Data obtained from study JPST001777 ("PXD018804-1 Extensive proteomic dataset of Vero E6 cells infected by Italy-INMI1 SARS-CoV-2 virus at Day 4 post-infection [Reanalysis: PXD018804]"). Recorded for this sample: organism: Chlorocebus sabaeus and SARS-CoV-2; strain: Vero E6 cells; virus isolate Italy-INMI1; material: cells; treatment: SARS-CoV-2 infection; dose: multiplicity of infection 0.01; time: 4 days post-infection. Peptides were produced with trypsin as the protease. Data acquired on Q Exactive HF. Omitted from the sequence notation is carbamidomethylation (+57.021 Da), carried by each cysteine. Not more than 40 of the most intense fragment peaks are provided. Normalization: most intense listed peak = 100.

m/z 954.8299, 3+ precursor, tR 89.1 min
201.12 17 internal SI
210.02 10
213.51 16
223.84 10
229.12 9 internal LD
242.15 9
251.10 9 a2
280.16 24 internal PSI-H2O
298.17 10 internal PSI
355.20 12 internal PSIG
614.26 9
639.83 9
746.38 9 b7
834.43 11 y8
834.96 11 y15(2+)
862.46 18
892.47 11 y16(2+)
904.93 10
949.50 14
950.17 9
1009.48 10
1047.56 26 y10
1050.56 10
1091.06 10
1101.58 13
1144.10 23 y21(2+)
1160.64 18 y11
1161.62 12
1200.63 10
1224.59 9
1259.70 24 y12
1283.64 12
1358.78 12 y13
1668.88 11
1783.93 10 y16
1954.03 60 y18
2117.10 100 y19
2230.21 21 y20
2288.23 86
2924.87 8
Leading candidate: YDPSIGIYGLDFYVVLGRPGFSIADK [good, 90%]
Theoretical neutral mass: 2861.4640 Da
Precursor error: +1.4 ppm
Intensity explained: 58%
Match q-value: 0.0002